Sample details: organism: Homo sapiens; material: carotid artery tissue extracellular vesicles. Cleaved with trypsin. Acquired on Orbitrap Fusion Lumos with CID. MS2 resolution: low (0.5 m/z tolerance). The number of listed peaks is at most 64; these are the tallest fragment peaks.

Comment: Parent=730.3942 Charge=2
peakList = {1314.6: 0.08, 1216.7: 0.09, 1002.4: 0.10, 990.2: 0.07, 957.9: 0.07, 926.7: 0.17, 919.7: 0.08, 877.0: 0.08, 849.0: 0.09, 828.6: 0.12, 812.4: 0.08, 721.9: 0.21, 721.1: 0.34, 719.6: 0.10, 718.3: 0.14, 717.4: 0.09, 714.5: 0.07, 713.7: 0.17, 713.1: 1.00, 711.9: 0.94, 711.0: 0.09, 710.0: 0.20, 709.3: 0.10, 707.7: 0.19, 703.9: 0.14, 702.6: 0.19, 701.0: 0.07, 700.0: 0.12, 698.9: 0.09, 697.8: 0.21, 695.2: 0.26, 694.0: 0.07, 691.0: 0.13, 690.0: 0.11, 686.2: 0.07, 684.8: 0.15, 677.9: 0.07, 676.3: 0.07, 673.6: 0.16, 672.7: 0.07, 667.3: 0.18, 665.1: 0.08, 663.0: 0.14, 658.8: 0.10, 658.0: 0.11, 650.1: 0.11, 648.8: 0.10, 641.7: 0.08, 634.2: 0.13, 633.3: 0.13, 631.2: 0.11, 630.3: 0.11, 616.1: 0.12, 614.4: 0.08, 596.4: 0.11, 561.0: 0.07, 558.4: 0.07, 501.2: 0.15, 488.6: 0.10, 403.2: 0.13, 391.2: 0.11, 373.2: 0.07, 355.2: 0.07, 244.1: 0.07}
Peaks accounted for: 244.1 is y2 +PK | 373.2 is y3 +E | 501.2 is y5 +GA | 614.4 is y6 +L | 713.1 is y7 +V | 812.4 is y8 +V | 926.7 is y9 +N | 1216.7 is b11 | 355.2 is y3-H2O | 596.4 is y6-H2O | 403.2 is b3-H2O | 630.3 is b5-H2O | 631.2 is b5-NH3 | 828.6 is b7-H2O | 721.1 is precursor-H2O++
Best candidate: EQYLNVVLGAEPK, almost certain, 99%
Chemical formula: C66H106N16O21 | Precursor error: +1.4 ppm | Explained intensity: 30% | Bond coverage: 7 of 12 | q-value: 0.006 | From protein: Peptide ABC transporter substrate-binding protein (oppA_5, A0A4U9RLL0) | Organism: Hathewaya histolytica | Measured neutral mass: 1458.774 Da | Residues whose order the peaks leave open: E1-L4, G9-A10, P12-K13